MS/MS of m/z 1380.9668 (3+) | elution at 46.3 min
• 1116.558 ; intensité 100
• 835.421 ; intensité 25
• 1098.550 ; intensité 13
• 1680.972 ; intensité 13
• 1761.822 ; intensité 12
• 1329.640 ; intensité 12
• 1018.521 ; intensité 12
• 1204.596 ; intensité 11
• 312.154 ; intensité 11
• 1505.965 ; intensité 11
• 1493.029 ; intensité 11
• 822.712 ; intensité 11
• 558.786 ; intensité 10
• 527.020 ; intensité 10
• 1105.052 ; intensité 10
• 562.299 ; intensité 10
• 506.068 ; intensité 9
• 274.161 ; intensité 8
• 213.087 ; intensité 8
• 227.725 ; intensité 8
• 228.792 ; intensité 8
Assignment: IHPDVVLDEADEALDEPNYNNFNTSPDPPSPYADLEK
Assignment confidence: weak
Fragment ions:
213.087: int PD
312.154: int PDV
558.786: y10^2
562.299: b5
835.421: y7
1018.521: b9
1098.550: y10-18
1116.558: y10
1204.596: b11
1761.822: b16

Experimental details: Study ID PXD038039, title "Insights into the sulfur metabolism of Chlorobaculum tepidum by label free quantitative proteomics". Organism of origin: Chlorobaculum tepidum TLS. Experimental condition: material: extracellular sulfur globules; time: 40 hours post incubation. Digestion: trypsin. Note that fragmentation was by HCD.